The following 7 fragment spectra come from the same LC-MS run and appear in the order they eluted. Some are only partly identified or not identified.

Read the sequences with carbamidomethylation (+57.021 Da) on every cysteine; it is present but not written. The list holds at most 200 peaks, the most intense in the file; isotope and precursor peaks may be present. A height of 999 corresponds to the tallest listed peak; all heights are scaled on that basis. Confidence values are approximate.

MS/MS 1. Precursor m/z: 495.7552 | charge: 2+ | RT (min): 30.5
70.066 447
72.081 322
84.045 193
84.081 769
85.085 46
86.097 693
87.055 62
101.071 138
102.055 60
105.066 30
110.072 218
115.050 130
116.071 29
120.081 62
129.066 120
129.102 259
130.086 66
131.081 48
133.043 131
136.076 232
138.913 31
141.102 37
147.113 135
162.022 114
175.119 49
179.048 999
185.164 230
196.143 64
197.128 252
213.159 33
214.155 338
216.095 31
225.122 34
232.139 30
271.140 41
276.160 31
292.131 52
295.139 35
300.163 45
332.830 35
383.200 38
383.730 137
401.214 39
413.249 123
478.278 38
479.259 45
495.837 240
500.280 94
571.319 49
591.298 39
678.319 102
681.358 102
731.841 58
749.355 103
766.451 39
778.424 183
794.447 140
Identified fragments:
* 179.048 = y1 +C
* 292.131 = y2 +L
* 678.319 = y5 +SK[GG]G
* 749.355 = y6 +A
* 225.122 = b2-NH3
* 681.358 = b6-H2O
* 794.447 = b7-H2O
* 101.071 = a1
* 214.155 = a2
* 383.200 = internal ASK[GG]-H2O
* 401.214 = internal ASK[GG]
* 413.249 = internal K[GG]GL
* 500.280 = internal SK[GG]GL
* 84.045 = immonium Q-NH3
* 86.097 = immonium L/I
* 133.043 = immonium C(cam)
Potential peptides:
- QIASK[GG]GLC [90%]
Formula: C40H71N13O14S
Error: -0.6 ppm
Intensity explained: 40%
Bonds covered: 4 of 7
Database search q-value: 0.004
Neutral mass: 989.496 Da

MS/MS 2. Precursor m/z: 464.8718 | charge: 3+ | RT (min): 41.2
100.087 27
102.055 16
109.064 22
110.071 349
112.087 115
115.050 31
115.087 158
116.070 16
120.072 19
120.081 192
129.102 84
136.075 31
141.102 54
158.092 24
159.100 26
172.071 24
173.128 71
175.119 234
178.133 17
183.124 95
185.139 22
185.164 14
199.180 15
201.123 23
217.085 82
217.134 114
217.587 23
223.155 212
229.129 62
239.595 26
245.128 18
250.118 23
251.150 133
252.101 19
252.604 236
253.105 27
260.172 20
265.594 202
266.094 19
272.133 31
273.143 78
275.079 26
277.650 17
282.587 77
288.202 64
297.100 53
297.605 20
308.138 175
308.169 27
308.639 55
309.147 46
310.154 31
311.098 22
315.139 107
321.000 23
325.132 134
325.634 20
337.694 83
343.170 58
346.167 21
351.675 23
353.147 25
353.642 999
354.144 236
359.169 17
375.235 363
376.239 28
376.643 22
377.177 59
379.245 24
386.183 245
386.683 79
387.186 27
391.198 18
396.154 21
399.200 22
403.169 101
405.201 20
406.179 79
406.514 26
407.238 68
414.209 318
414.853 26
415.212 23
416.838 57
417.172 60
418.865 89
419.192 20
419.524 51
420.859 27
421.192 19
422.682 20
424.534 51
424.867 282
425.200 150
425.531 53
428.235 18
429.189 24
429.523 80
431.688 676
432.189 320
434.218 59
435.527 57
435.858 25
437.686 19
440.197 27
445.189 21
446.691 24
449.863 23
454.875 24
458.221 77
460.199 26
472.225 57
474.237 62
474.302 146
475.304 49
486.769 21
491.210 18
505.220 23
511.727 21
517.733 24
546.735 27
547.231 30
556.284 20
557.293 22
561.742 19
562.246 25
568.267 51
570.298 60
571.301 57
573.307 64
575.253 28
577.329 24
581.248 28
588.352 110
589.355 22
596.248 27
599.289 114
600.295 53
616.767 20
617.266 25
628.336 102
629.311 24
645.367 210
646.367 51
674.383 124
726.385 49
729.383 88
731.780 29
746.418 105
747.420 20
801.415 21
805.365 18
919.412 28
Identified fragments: nothing assigned
Potential peptides: no reliable match
Neutral mass: 1391.594 Da

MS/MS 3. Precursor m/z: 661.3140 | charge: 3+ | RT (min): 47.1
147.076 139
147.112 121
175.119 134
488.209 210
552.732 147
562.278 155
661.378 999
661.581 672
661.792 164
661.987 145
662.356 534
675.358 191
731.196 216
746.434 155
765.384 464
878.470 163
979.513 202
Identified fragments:
* 175.119 = y1 +R
* 765.384 = y7
* 878.470 = y8 +I
* 979.513 = y9 +T
* 552.732 = b9++
Potential peptides:
- KFM[Oxidation]ADCPHTIGVEFGTR [90%]
Formula: C86H132N24O26S2
Error: +0.8 ppm
Intensity explained: 23%
Bonds covered: 4 of 16
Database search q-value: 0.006
Neutral mass: 1980.920 Da

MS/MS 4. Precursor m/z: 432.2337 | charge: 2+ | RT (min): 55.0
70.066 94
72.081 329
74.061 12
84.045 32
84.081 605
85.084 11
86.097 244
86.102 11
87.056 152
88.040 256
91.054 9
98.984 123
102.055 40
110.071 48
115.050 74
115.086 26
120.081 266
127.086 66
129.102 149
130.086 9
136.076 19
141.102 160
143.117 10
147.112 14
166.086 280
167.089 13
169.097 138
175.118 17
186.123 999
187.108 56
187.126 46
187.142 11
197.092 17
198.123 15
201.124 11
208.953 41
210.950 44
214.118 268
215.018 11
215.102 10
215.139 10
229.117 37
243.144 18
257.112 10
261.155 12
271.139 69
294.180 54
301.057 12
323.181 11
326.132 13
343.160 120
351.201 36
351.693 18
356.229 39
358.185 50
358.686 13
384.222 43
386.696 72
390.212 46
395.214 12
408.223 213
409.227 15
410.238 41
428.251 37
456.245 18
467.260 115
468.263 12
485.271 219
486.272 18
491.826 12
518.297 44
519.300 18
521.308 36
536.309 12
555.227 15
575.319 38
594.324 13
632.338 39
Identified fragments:
* 147.112 = y1 +K
* 261.155 = y2 +N
* 408.223 = y3 +F
* 521.308 = y4 +L
* 229.117 = b2 +VE
* 343.160 = b3 +N
* 456.245 = b4 +L
* 129.102 = y1-H2O
* 130.086 = y1-NH3
* 243.144 = y2-H2O
* 390.212 = y3-H2O
* 326.132 = b3-NH3
* 201.124 = a2
* 428.251 = a4
* 72.081 = immonium V
* 84.045 = immonium E-H2O
* 84.081 = immonium K-NH3
* 86.097 = immonium L/I
* 87.056 = immonium N
* 102.055 = immonium E
* 120.081 = immonium F
* 85.084 = immonium K-NH3 isotope
* 409.227 = y3 isotope
Potential peptides:
- VENLFNK [70%]
Neutral mass: 862.453 Da

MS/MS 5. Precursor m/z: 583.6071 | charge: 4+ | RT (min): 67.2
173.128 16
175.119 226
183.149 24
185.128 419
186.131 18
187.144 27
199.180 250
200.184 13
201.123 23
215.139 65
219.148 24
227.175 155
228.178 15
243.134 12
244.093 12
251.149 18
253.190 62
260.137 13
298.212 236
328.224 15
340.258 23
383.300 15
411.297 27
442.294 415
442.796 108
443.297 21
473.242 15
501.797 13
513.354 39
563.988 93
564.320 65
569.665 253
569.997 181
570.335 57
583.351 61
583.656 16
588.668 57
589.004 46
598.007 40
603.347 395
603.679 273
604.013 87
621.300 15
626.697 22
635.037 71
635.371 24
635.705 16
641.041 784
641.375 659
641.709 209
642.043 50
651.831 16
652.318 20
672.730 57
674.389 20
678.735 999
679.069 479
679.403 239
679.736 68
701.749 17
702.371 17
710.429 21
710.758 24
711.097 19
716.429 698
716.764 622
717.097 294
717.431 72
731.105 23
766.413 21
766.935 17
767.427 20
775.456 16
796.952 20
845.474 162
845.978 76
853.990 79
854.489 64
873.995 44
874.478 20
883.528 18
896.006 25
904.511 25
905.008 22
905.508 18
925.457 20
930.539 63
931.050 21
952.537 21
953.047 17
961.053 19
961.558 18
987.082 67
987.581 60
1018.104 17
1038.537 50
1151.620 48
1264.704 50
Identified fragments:
* 175.119 = y1 +R
* 513.354 = y4 +PLK
* 442.294 = y7++ +ITR
* 853.990 = y14++
* 569.665 = y14+++
* 904.511 = y15++ +T
* 603.347 = y15+++
* 961.053 = y16++ +L
* 641.041 = y16+++
* 678.735 = y17+++ +L
* 716.429 = y18+++ +L
* 185.128 = b2 +AL
* 298.212 = b3 +L
* 411.297 = b4 +L
* 1264.704 = y10-NH3
* 796.952 = y13-NH3++
* 845.474 = y14-NH3++
* 896.006 = y15-NH3++
* 952.537 = y16-NH3++
* 383.300 = a4
* 187.144 = internal LT-CO
* 199.180 = internal LL-CO
* 215.139 = internal LT
* 227.175 = internal LL
* 328.224 = internal LLT
* 340.258 = internal LLL
* 186.131 = b2 isotope
* 200.184 = internal LL-CO isotope
* 228.178 = internal LL isotope
* 442.796 = y7++ isotope
* 443.297 = y7++ 2nd isotope
* 569.997 = y14+++ isotope
* 570.335 = y14+++ 2nd isotope
* 603.679 = y15+++ isotope
* 604.013 = y15+++ 2nd isotope
* 641.375 = y16+++ isotope
* 641.709 = y16+++ 2nd isotope
* 642.043 = y16+++ 3rd isotope
* 679.069 = y17+++ isotope
* 679.403 = y17+++ 2nd isotope
* 679.736 = y17+++ 3rd isotope
* 716.764 = y18+++ isotope
* 717.097 = y18+++ 2nd isotope
* 717.431 = y18+++ 3rd isotope
* 845.978 = y14-NH3++ isotope
* 854.489 = y14++ isotope
* 905.008 = y15++ isotope
* 905.508 = y15++ 2nd isotope
* 961.558 = y16++ isotope
Potential peptides:
- ALLLLTPTARPWDITRPLKR [90%]
Formula: C108H183N31O26
Error: +1.8 ppm
Intensity explained: 86%
Bonds covered: 8 of 19
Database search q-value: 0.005
Neutral mass: 2330.399 Da

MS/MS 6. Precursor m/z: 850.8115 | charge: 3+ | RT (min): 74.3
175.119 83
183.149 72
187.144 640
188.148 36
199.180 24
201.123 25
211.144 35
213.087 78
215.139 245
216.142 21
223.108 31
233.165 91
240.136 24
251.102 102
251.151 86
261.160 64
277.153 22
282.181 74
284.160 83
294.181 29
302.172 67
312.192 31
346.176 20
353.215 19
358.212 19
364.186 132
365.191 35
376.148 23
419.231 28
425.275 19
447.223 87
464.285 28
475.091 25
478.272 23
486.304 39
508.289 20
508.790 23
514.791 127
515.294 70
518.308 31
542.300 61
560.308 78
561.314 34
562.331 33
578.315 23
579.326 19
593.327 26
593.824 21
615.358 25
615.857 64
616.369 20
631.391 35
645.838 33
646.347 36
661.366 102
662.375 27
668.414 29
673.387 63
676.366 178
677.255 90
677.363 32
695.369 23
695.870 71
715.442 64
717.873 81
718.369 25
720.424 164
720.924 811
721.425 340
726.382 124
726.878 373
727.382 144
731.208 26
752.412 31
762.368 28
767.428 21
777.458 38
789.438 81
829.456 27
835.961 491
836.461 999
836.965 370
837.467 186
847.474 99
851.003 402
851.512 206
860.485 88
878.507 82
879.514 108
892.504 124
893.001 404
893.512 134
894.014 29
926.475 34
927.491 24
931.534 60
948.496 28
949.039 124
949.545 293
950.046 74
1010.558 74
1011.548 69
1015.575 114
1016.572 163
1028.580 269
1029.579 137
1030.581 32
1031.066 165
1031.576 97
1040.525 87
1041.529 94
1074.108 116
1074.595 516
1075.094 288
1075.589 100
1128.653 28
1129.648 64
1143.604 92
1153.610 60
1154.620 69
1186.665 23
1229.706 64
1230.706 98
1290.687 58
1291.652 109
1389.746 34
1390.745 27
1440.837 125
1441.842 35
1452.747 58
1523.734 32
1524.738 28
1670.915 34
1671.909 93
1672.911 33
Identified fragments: nothing assigned
Potential peptides: unidentified
Neutral mass: 2549.413 Da

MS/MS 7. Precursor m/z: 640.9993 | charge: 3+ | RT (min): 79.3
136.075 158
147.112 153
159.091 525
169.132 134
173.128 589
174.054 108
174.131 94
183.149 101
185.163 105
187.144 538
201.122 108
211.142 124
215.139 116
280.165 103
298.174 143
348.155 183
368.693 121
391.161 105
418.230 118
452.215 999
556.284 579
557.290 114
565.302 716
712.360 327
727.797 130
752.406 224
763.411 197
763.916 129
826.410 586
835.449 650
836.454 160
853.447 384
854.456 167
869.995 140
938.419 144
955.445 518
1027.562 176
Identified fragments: nothing assigned
Potential peptides: no reliable match
Neutral mass: 1919.976 Da

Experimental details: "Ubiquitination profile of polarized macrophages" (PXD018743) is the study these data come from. Species: Mus musculus. Peptides were generated by digestion with trypsin. Peptides were fragmented with HCD and the spectra were recorded on Q Exactive.